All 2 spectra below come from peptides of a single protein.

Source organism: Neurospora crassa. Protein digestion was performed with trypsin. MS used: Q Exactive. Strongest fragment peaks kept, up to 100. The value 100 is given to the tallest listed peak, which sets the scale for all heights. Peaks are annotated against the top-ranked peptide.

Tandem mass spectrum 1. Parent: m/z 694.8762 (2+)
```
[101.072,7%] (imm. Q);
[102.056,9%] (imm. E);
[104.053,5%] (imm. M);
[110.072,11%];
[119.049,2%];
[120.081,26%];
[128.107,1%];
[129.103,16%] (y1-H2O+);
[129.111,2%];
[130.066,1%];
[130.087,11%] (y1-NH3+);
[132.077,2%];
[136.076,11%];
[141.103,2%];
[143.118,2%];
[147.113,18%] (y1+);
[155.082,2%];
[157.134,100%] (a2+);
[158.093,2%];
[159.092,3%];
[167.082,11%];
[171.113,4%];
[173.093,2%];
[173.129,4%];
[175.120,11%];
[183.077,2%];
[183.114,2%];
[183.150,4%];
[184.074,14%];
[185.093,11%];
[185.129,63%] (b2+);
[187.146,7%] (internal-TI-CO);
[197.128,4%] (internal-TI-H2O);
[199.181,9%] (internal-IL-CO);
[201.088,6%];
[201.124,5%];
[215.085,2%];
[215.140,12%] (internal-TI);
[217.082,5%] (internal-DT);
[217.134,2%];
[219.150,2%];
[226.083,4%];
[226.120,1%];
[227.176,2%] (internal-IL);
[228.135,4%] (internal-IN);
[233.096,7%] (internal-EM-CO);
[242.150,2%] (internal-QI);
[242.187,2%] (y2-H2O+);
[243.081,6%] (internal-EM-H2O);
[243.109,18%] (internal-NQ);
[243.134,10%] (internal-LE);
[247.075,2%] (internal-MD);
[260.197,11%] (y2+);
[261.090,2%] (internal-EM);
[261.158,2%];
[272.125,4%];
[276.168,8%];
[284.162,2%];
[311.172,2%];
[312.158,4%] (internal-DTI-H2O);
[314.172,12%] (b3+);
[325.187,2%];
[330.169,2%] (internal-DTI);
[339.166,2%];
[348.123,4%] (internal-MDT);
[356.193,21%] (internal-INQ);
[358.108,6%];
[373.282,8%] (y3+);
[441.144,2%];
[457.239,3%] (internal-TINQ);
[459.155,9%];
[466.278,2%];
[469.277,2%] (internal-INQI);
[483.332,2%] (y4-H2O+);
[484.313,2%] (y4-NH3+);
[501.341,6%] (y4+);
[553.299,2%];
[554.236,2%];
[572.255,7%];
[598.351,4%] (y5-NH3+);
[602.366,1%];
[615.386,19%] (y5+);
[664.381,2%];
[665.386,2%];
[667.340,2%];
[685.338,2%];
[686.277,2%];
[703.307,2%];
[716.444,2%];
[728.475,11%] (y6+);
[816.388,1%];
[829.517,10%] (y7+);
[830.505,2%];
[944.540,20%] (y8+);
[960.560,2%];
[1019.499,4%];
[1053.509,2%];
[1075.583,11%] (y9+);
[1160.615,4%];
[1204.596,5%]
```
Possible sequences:
1) ALEMDTINQILK 99%

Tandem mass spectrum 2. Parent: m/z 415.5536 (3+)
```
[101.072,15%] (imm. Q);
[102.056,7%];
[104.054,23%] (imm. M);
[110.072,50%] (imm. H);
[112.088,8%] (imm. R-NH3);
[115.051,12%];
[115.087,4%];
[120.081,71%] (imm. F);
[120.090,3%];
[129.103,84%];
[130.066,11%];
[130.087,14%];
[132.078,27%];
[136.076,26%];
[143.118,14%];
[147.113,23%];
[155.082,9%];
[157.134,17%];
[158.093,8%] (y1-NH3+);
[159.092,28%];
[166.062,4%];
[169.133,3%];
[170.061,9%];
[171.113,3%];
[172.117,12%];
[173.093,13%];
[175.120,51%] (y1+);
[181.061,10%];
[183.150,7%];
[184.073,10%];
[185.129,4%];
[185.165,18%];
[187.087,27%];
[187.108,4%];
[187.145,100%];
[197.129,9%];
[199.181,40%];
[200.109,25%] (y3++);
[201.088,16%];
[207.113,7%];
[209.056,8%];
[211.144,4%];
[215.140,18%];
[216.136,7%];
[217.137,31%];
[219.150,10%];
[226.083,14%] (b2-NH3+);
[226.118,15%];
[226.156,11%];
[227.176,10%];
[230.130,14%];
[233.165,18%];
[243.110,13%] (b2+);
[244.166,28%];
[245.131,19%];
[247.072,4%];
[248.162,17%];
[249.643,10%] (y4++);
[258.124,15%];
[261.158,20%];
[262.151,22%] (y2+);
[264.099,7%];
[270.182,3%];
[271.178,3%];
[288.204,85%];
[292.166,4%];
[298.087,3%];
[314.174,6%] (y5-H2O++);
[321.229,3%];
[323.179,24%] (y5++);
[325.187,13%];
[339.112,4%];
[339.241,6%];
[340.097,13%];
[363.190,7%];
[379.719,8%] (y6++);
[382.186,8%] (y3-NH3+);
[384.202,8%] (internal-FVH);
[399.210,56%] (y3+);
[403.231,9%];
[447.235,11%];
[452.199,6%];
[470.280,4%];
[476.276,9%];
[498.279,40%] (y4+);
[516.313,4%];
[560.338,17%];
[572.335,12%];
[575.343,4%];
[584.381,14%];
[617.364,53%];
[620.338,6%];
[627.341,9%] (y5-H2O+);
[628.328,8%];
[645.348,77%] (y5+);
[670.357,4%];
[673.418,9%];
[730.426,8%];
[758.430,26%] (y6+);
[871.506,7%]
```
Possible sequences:
1) NQMLIFVHSR 90%

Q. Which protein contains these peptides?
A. RNA helicase (NCU02685, Q7SH44).